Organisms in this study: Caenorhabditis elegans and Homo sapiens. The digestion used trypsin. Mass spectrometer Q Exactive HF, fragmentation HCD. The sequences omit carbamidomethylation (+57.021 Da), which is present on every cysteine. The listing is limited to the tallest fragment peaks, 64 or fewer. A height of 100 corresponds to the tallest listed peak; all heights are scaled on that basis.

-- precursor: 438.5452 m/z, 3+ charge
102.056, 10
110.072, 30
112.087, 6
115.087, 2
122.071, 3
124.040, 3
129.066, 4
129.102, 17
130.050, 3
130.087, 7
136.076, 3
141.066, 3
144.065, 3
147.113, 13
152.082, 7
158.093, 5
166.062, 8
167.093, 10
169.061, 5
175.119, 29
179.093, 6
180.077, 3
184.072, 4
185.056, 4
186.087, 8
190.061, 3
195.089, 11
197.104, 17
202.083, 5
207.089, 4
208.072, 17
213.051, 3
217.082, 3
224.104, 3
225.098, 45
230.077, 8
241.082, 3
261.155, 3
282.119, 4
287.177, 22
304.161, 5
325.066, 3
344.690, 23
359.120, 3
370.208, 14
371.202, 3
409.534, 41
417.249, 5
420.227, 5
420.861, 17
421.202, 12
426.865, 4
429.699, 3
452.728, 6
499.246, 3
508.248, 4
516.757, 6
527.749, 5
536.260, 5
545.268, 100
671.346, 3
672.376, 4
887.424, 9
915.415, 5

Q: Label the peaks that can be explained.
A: y1 175.119 | y2 304.161 | y3 417.249 | y4++ 287.177 | y5++ 344.690 | y7++ 452.728 | y8++ 516.757 | y9++ 545.268 | y10+++ 409.534 | b2 225.098 | b3 282.119 | y1-NH3 158.093 | y5-NH3 671.346 | y7-NH3 887.424 | y8-NH3++ 508.248 | y9-H2O++ 536.260 | b2-H2O 207.089 | a2 197.104 | internal HG-CO 167.093 | internal GQ 186.087 | internal HG 195.089 | internal SE 217.082 | imm(E) 102.056 | imm(H) 110.072 | imm(R-NH3) 112.087

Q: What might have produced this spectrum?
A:
1) SHGQSEDRLER, 0.99